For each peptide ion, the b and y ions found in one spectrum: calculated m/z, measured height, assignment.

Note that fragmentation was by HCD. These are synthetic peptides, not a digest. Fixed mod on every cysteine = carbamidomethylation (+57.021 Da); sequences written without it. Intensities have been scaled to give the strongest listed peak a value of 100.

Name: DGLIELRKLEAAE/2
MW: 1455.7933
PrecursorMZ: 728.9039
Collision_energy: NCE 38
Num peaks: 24
148.060 41 y1
173.056 19 b2
219.098 33 y2
286.140 100 b3
290.135 3 y3
399.224 14 b4
399.229 14 b7++
465.274 2 y8++
519.819 5 b9++
528.266 6 b5
529.796 4 y9++
584.340 6 b10++
586.338 7 y10++
660.356 4 y6
671.390 4 y12++
797.452 8 b7
816.457 13 y7
925.547 20 b8
929.541 42 y8
1038.631 4 b9
1058.584 52 y9
1167.673 8 b10
1171.668 35 y10
1238.710 2 b11

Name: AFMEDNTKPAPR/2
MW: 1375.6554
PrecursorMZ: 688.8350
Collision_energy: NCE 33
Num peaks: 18
175.119 16 y1
219.113 46 b2
272.172 17 y2
343.209 7 y3
350.153 8 b3
392.227 8 y7++
440.262 100 y4
449.741 13 y8++
514.262 22 y9++
568.357 21 y5
579.782 46 y10++
594.223 5 b5
653.316 11 y11++
669.404 13 y6
783.447 21 y7
898.474 37 y8
1027.517 39 y9
1158.557 31 y10

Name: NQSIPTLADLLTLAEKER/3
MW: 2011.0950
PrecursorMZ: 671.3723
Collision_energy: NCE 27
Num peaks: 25
175.119 1 y1
243.109 17 b2
304.162 1 y2
330.141 5 b3
432.257 1 y3
443.225 1 b4
561.299 2 y4
594.335 1 y10++
629.854 2 y11++
632.336 3 y5
686.396 2 y12++
736.920 3 y13++
745.420 2 y6
785.446 100 y14++
841.988 10 y15++
846.468 5 y7
885.504 27 y16++
940.473 1 b9
959.552 4 y8
1072.636 2 y9
1187.663 2 y10
1258.700 2 y11
1371.784 1 y12
1472.832 1 y13
1569.885 1 y14

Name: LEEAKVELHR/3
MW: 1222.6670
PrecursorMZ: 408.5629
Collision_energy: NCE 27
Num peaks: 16
156.593 1 y2++
175.119 27 y1
213.135 3 y3++
243.134 28 b2
312.178 16 y2
327.190 4 y5++
391.238 21 y6++
425.262 22 y3
426.756 33 y7++
491.277 60 y8++
554.305 50 y4
555.799 100 y9++
653.373 52 y5
781.468 11 y6
799.420 2 b7
852.505 6 y7

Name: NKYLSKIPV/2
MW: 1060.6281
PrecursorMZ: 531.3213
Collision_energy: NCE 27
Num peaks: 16
118.086 1 y1
215.139 100 y2
243.145 13 b2
328.223 5 y3
367.713 1 b6++
406.208 10 b3
410.252 2 y7++
456.318 1 y4
472.782 5 b8++
474.300 5 y8++
519.293 7 b4
543.350 6 y5
656.434 7 y6
734.420 7 b6
819.497 13 y7
847.504 50 b7